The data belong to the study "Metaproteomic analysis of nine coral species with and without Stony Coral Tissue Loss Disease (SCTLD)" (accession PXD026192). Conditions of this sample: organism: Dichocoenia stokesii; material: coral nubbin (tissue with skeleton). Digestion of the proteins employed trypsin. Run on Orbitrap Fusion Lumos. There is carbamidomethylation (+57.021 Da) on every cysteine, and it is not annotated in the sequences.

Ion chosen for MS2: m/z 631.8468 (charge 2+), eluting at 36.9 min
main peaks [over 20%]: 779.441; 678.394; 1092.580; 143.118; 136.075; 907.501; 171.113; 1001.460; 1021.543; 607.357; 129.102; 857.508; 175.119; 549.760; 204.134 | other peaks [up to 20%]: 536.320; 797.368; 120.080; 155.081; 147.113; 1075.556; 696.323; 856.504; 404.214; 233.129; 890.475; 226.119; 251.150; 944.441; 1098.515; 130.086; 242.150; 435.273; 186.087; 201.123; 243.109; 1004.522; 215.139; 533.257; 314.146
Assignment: AVANQTAATFLR, probability 99%
Mods: none; Chemical formula: C55H91N17O17; Precursor error: +0.9 ppm; Intensity explained: 59%; Cleavages seen: 9 of 11; Observed mass: 1261.679 Da
Peaks accounted for:
120.080  imm F
143.118  a2
171.113  b2
175.119  y1
186.087  internal AN
242.150  b3
243.109  internal NQ
314.146  internal ANQ
435.273  y3
536.320  y4
607.357  y5
678.394  y6
779.441  y7
890.475  y8-NH3
907.501  y8
1004.522  y9-NH3
1021.543  y9
1075.556  y10-NH3
1092.580  y10